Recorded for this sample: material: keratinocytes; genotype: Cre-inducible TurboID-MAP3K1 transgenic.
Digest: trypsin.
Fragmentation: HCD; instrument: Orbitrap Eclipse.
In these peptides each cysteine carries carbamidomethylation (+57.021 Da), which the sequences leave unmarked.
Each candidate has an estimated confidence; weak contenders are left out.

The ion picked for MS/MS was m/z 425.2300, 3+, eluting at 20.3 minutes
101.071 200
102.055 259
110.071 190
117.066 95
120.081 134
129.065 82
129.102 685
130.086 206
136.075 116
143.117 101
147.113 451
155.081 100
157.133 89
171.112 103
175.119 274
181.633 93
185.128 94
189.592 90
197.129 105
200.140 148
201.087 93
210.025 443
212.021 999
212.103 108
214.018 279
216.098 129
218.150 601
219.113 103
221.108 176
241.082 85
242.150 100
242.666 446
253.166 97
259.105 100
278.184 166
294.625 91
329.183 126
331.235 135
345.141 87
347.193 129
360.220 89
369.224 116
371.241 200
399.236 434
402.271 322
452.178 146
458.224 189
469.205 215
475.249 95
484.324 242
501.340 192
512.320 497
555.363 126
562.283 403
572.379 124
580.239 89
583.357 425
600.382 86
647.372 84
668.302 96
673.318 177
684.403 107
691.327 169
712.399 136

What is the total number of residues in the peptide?
Number of residues: 11.

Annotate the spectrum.
129.102 y1-H2O, 218.150 y2, 512.320 b4, 147.113 y1, 399.236 b3, 583.357 b5, 562.283 y5, 102.055 E immonium, 484.324 a4, 130.086 y1-NH3, 371.241 a3, 101.071 Q immonium, 458.224 y4-NH3, 673.318 y6-H2O, 691.327 y6, 200.140 y2-H2O, 712.399 b6, 347.193 y3, 555.363 a5, 329.183 y3-H2O, 684.403 a6, 253.166 b2-NH3, 475.249 y4, 345.141 internal ESQ

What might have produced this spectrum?
LREIAESQEAK (99%)